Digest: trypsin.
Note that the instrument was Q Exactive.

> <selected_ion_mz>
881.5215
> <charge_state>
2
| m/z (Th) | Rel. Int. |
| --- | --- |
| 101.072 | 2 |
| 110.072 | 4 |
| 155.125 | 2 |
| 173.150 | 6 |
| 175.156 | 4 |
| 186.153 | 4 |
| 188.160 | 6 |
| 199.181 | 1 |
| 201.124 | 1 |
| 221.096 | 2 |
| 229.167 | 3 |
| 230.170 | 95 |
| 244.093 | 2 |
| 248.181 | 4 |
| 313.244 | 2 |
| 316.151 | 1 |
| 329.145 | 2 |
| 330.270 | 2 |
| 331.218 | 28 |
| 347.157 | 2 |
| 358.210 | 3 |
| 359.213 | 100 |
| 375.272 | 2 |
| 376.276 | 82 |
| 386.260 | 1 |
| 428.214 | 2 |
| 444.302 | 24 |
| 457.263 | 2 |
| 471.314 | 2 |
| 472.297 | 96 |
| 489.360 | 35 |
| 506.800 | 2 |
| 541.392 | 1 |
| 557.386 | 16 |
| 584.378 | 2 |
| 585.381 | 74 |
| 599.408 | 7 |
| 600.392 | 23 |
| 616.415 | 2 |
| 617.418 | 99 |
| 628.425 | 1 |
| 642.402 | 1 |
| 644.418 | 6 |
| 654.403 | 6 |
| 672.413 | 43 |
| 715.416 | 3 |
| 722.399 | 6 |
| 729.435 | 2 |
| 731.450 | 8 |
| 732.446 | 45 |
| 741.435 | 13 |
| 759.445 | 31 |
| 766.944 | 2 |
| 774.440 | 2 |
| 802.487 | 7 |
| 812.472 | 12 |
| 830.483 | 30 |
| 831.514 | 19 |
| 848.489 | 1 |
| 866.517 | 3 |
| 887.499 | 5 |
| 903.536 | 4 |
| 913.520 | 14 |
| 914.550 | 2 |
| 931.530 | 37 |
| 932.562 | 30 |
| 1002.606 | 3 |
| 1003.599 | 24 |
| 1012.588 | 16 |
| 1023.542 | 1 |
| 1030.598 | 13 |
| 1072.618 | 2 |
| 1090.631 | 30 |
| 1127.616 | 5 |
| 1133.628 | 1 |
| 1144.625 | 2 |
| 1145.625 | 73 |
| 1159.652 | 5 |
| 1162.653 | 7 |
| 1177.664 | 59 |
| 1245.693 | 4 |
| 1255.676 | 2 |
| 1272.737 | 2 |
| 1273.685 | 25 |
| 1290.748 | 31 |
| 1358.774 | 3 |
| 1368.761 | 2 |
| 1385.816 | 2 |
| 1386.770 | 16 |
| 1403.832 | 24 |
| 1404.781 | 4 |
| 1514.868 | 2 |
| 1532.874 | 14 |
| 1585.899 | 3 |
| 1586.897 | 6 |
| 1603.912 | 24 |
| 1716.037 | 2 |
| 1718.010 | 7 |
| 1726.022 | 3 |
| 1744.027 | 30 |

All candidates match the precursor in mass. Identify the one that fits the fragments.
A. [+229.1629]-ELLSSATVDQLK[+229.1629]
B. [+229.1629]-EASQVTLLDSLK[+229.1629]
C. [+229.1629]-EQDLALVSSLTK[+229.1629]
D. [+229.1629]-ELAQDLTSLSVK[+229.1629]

Choose A, [+229.1629]-ELLSSATVDQLK[+229.1629]. Matches (b and y ions) = 22 for A, 6 for B, 4 for C and 6 for D.

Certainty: 99%
Ions assigned: {"imm Q": 101.072, "internal-LS": 201.124, "intact tag": 230.170, "internal-DQ": 244.093, "internal-TVD": 316.151, "a1": 331.218, "internal-SSAT": 347.157, "b1": 359.213, "y1": 376.276, "a2": 444.302, "b2": 472.297, "y2": 489.360, "a3": 557.386, "b3": 585.381, "y3-H2O": 599.408, "y3-NH3": 600.392, "y3": 617.418, "a4": 644.418, "b4-H2O": 654.403, "b4": 672.413, "y4-NH3": 715.416, "a5": 731.450, "y4": 732.446, "b5-H2O": 741.435, "b5": 759.445, "a6": 802.487, "b6-H2O": 812.472, "b6": 830.483, "y5": 831.514, "a7": 903.536, "b7-H2O": 913.520, "y6-H2O": 914.550, "b7": 931.530, "y6": 932.562, "a8": 1002.606, "y7": 1003.599, "b8-H2O": 1012.588, "b8": 1030.598, "y8-H2O": 1072.618, "y8": 1090.631, "b9-H2O": 1127.616, "b9": 1145.625, "y9-H2O": 1159.652, "y9": 1177.664, "a10": 1245.693, "b10-H2O": 1255.676, "y10-H2O": 1272.737, "b10": 1273.685, "y10": 1290.748, "a11": 1358.774, "b11-H2O": 1368.761, "y11-H2O": 1385.816, "b11": 1386.770, "y11": 1403.832}